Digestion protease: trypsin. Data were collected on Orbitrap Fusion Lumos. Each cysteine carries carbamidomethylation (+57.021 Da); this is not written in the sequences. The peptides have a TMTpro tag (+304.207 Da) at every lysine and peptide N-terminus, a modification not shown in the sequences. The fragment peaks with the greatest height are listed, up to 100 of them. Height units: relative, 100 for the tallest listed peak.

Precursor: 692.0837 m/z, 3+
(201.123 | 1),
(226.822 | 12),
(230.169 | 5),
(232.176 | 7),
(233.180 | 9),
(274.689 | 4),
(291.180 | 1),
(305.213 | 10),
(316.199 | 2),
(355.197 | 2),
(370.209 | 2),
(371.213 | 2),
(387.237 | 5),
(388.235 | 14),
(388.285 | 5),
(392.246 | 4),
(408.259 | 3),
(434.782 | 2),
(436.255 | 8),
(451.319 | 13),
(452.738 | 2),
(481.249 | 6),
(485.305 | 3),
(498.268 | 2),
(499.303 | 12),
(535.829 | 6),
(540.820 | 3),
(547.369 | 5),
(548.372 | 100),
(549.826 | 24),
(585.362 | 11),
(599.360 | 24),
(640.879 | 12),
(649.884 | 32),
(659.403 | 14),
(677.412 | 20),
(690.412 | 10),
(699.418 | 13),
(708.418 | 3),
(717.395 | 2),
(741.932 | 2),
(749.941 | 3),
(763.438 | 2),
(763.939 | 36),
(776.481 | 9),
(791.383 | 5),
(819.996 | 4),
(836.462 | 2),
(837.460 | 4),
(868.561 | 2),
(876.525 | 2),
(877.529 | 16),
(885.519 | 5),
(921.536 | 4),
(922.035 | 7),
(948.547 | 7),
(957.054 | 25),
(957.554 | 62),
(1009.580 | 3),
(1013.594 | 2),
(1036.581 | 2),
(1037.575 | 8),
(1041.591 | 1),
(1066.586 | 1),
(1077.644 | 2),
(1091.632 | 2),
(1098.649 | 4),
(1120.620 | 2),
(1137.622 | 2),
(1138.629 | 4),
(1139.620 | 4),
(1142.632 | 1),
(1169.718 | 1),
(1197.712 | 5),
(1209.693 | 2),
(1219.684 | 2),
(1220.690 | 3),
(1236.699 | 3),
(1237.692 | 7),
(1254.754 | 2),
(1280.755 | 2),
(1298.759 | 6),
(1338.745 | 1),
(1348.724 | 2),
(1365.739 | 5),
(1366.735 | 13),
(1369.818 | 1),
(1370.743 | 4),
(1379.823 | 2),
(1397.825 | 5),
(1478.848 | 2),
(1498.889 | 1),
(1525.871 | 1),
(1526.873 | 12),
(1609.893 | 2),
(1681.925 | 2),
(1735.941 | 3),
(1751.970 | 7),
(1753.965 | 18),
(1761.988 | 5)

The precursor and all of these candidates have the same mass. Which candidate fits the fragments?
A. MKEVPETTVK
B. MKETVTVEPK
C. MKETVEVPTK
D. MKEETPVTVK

MKETVTVEPK, choice B.

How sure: very high, 99%
Fragment assignments: y2 548.372; b8^2+ 763.939; b6^2+ 649.884; b4^2+ 549.826; b5^2+ 599.360; y3 677.412; y5 877.529; y3-H2O 659.403; y1 451.319; b7^2+ 699.418; b6-H2O^2+ 640.879; b3^2+ 499.303; b8 1526.873; b7-H2O^2+ 690.412; intact tag 305.213; y4 776.481; b1 436.255; b6 1298.759; b5 1197.712; b7 1397.825; b4 1098.649; y9^2+ 819.996; y2^2+ 274.689; b4-H2O^2+ 540.820; a1 408.259; y7 1077.644; b2^2+ 434.782; b7-H2O 1379.823; b2 868.561; b6-H2O 1280.755; internal TV 201.123; a5 1169.718